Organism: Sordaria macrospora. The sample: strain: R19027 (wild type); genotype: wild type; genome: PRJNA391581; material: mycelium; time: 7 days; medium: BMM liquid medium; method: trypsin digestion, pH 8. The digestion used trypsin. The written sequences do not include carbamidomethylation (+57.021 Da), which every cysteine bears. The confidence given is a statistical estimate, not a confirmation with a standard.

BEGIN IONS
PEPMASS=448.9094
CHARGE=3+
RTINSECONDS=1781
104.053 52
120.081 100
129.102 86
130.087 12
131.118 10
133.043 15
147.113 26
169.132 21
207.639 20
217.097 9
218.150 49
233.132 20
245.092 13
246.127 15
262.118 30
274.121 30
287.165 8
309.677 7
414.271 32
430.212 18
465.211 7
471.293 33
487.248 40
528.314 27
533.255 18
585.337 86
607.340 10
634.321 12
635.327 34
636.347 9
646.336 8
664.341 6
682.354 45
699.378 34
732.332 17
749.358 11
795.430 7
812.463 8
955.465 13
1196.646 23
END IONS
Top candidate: MKLCLNGGGPVAK
Reliability: almost certain, 99%
PTMs: only the fixed ones | Chemical formula: C57H101N17O16S2 | Theoretical neutral mass: 1343.7054 Da | Precursor mass error: +0.7 ppm | Protein's organism: Sordaria macrospora | Observed mass: 1343.706 Da
Fragment ions: 104.053: M immonium, 129.102: y1-H2O, 130.087: y1-NH3, 133.043: C(cam) immonium, 147.113: y1, 207.639: y4^2, 218.150: y2, 246.127: internal LC-CO, 274.121: internal LC, 414.271: y4, 471.293: y5, 528.314: y6, 533.255: b4, 585.337: y7, 607.340: y12^2, 646.336: b5, 682.354: y8-NH3, 699.378: y8, 795.430: y9-NH3, 812.463: y9, 955.465: y10-NH3, 1196.646: y12-NH3